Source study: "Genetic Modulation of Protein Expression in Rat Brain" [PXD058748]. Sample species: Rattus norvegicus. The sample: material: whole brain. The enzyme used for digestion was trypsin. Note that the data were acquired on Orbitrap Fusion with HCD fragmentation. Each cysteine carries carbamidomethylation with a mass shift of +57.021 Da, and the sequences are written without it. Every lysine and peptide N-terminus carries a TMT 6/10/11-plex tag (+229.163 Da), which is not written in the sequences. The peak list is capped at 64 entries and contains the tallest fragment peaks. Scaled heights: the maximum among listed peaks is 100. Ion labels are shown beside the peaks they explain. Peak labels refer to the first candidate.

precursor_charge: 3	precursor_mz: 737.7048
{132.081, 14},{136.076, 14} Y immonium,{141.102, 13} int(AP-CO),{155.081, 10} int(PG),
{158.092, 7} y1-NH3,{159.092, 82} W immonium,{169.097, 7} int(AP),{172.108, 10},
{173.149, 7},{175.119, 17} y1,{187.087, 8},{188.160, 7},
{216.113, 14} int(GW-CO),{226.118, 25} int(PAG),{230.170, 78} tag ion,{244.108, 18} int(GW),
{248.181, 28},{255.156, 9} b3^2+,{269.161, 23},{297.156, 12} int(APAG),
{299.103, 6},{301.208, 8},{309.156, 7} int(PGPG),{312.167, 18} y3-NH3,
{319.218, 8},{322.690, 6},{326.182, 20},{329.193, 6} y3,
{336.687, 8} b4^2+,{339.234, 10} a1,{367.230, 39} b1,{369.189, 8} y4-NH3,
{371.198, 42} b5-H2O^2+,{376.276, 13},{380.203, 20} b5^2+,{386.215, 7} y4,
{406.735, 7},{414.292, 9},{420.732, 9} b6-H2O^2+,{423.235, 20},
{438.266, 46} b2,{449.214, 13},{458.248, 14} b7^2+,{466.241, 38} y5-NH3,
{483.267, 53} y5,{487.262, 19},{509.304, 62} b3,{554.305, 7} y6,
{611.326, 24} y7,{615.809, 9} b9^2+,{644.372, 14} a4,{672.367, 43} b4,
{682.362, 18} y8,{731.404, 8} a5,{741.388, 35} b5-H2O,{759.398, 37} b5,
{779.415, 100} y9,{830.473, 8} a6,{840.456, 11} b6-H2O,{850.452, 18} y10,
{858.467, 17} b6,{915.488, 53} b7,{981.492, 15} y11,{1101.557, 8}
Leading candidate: HAAYSVGWEMAPAGAPGPGR (prob. 0.99)
Mods: only the fixed ones
Calculated monoisotopic mass: 2210.0894 Da
Error: +1.4 ppm
Taxon: Rattus norvegicus